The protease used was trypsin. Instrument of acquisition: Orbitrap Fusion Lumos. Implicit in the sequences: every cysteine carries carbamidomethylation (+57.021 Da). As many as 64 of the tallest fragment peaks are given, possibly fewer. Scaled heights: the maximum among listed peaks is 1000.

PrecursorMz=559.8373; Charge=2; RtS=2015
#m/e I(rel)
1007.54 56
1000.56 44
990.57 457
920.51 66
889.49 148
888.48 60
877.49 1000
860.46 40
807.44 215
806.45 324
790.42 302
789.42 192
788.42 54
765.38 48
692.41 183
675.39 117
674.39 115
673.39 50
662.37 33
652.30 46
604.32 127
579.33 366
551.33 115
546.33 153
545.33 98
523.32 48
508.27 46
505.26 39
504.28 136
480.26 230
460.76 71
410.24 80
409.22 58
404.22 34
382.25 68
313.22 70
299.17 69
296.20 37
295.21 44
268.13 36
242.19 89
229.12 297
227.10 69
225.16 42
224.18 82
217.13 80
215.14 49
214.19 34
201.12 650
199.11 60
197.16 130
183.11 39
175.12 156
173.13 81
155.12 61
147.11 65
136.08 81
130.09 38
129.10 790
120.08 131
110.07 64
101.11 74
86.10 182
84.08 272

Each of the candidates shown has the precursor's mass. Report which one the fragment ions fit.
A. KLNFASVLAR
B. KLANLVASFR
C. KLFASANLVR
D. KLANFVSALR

The answer is B, KLANLVASFR. b and y ions matched to peaks: 5 for A, 10 for B, 4 for C and 8 for D.

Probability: 99%
Explained peaks: immonium K-NH3 = 84.08, immonium L/I = 86.10, a1 = 101.11, immonium F = 120.08, y1 = 175.12, a2 = 214.19, b2-H2O = 224.18, b2-NH3 = 225.16, b2 = 242.19, b3-H2O = 295.21, b3-NH3 = 296.20, internal-LAN = 299.17, b3 = 313.22, y3 = 409.22, b4-NH3 = 410.24, y4 = 480.26, b5-NH3 = 523.32, precursor-NH3++ = 551.33, y5 = 579.33, y6-H2O = 674.39, y6 = 692.41, y7-NH3 = 789.42, y7 = 806.45, y8-NH3 = 860.46, y8 = 877.49, y9 = 990.57